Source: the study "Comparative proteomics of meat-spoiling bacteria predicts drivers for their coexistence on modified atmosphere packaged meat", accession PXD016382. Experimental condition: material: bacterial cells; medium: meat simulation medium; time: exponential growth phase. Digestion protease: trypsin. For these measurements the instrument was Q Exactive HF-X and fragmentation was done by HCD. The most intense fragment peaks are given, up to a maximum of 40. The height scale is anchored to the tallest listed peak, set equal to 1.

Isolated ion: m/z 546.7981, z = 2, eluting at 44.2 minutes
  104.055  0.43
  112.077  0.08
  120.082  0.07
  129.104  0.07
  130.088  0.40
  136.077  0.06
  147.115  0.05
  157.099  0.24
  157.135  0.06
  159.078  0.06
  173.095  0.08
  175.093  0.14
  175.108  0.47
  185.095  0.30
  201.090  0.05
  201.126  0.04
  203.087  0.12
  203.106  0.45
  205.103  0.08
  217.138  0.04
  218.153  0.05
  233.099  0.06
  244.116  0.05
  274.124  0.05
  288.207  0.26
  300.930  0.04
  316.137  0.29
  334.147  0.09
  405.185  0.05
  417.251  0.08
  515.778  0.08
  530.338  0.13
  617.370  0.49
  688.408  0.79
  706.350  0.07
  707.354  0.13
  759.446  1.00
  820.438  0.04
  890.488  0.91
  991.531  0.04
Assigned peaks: 288.207: y2, 417.251: y3, 530.338: y4, 617.370: y5, 688.408: y6, 759.446: y7, 890.488: y8, 991.531: y9, 203.106: b2, 334.147: b3, 405.185: b4, 185.095: b2-H2O, 316.137: b3-H2O, 175.108: a2, 159.078: internal-AS, 175.093: internal-MA-CO, 201.126: internal-SL, 203.087: internal-MA, 205.103: internal-TM-CO, 233.099: internal-TM, 274.124: internal-MAA, 104.055: imm M
Possible identities:
1) TTMAASLELR | almost certain, 99%
Chemical formula: C45H81N13O16S
Calculated monoisotopic mass: 1091.5645 Da
Explained intensity: 79%
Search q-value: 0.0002
Protein: asparagine synthase (glutamine-hydrolyzing) (asnB, A0AAW9JPU1)
Residues: 489-498
Protein's organism: Carnobacterium maltaromaticum
Neutral mass: 1091.582 Da